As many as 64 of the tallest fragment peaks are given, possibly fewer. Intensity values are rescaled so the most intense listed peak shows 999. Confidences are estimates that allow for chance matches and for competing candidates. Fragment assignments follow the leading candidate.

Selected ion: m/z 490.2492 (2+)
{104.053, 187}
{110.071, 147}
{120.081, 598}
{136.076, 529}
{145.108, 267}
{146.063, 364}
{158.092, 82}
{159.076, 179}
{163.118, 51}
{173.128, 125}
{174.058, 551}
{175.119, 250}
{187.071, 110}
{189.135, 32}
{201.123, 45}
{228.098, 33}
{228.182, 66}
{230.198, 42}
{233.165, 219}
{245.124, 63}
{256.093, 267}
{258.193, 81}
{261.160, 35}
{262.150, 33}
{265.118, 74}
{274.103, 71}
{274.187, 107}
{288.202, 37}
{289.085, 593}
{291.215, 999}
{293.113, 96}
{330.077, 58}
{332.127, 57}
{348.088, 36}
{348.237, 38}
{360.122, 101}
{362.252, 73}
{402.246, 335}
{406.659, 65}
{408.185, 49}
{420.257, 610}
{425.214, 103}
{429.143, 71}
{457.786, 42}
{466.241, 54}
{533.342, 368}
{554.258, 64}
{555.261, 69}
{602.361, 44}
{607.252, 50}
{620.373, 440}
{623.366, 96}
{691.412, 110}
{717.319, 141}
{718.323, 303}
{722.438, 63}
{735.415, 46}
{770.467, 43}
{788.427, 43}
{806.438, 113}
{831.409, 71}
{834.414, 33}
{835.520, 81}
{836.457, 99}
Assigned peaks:
104.053: immonium M
145.108: whole tag
146.063: a1
159.076: int. AS
173.128: int. SL-CO
174.058: b1
187.071: int. DA
201.123: int. SL
256.093: int. DAS-H2O
274.103: int. DAS
274.187: y1-NH3
289.085: b2
291.215: y1
332.127: a3
360.122: b3
402.246: y2-H2O
420.257: y2
429.143: b4-H2O
533.342: y3
602.361: y4-H2O
620.373: y4
691.412: y5
788.427: y6-H2O
806.438: y6
What it could be:
#1 (+42.01)-MDASLEK(+144.10) [0.99]
Theoretical neutral mass: 978.4814 Da
Protein match: Pyridoxal-dependent decarboxylase domain-containing protein 1 (Pdxdc1, Q99K01)
Species: Mus musculus
Neutral mass: 978.484 Da

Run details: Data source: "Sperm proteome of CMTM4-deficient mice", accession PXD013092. Sample source (organism): Mus musculus. The sample: material: sperm; itraq mix: Cmtm4 knockout and wild type. Peptides were produced with trypsin as the protease. Instrument: Q Exactive.